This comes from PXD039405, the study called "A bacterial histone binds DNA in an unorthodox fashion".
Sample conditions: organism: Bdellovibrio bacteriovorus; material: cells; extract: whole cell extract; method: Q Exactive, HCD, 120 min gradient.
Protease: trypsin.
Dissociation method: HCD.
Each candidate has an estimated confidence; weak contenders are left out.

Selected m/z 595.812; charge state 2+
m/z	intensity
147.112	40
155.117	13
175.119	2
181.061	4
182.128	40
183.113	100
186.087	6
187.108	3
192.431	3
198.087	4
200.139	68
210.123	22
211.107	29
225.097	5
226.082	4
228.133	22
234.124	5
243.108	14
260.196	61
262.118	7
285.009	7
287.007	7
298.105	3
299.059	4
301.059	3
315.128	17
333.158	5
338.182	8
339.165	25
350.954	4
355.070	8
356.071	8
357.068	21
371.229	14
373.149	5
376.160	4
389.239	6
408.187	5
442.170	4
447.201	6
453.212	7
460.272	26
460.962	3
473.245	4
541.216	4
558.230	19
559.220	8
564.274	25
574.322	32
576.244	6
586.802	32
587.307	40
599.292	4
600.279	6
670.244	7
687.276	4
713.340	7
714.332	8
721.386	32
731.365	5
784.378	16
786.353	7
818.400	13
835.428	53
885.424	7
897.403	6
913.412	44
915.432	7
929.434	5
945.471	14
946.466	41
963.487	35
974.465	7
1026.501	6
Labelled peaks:
- y1, 147.112
- y2, 260.196
- y3, 389.239
- y4, 460.272
- y5, 574.322
- y6, 721.386
- y7, 835.428
- y8, 963.487
- b2, 228.133
- y3-H2O, 371.229
- y7-NH3, 818.400
- y8-H2O, 945.471
- y8-NH3, 946.466
- y8-H2O++, 473.245
- b2-H2O, 210.123
- b2-NH3, 211.107
- b3-H2O, 338.182
- b3-NH3, 339.165
- b4-NH3, 453.212
- b5-H2O, 599.292
- b5-NH3, 600.279
- b6-H2O, 713.340
- b7-H2O, 784.378
- b8-H2O, 913.412
- b9-H2O, 1026.501
- a2, 200.139
- p-H2O++, 586.802
- int(NA), 186.087
- int(NF-CO), 234.124
- int(QN), 243.108
- int(NF), 262.118
- int(NAE), 315.128
- int(NFN), 376.160
- int(NFNA), 447.201
- p-H2O++ isotope, 587.307
Sequence: QVQNFNAEIK [99%]
Modified residues: none; Matched intensity: 66%; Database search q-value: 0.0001